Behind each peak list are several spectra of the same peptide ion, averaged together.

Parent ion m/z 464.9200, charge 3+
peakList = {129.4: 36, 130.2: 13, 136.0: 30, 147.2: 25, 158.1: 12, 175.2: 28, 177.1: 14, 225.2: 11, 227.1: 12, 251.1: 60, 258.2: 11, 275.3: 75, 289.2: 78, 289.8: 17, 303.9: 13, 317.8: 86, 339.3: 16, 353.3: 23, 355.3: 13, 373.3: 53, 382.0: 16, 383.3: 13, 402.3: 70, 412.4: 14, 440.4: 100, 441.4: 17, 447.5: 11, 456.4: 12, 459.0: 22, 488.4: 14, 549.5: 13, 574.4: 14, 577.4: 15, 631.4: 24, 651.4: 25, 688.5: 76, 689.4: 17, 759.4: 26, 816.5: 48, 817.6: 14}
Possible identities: {"RLLGHGAGGGDGLGR": "99%"}
Chemical formula: C57H97N23O18
Theoretical neutral mass: 1391.7382 Da
Explained intensity: 61%
Cleavages seen: 9 of 14
Order not shown by the fragments: R1-L3, G10-D11, G12-G14
Peaks accounted for: y1 (175.2); b5++ (289.2); b6++ (317.8); b7++ (353.3); a3 (355.3); b8++ (382.0); b3 (383.3); y4 (402.3); a4 (412.4); b4 (440.4); b4 13C (441.4); parent-H2O+++ (459.0); a5 (549.5); y6 (574.4); b5 (577.4); y7 (631.4); y8 (688.5); y8 13C (689.4); y9 (759.4); y10 (816.5); y10 13C (817.6)

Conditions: Sample from Zea mays. Ions fragmented via HCD. Fragment masses are of low resolution, good to about 0.5 m/z.